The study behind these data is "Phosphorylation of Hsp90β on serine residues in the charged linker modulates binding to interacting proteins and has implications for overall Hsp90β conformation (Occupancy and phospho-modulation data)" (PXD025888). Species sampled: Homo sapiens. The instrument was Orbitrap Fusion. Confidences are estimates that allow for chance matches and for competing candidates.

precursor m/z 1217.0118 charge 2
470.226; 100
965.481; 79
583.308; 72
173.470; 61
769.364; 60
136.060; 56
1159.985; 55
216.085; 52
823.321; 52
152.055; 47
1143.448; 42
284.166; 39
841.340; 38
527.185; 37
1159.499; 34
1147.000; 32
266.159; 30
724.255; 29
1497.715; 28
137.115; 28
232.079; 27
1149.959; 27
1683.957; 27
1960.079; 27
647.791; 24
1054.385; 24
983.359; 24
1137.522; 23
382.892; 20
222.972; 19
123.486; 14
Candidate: no reliable match
Precursor neutral mass: 2432.009 Da